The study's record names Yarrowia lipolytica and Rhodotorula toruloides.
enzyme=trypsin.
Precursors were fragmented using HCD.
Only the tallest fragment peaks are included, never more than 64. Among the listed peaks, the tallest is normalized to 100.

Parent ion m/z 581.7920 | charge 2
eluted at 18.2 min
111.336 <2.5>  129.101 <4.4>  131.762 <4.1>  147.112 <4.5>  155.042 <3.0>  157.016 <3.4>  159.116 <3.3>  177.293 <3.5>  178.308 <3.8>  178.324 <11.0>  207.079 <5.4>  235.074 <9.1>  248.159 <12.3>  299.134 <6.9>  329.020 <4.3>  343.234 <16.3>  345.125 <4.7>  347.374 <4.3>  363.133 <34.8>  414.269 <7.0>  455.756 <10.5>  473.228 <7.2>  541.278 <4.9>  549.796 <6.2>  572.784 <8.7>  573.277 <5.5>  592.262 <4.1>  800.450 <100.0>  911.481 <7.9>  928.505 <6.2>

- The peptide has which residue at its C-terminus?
  Residue: lysine (K).

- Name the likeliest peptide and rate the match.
  M(ox)SQPTSTAPVK
How sure: secure

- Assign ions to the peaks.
  800.450,y8
363.133,b3
343.234,y3
455.756,y9-18(2+)
235.074,b2
572.784,precursor-18(2+)
911.481,y9-17
414.269,y4
299.134,b3-64
928.505,y9
573.277,precursor-17(2+)
207.079,a2
345.125,b3-18
147.112,y1
129.101,y1-18

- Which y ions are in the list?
  y1, y3, y4, y8 and y9.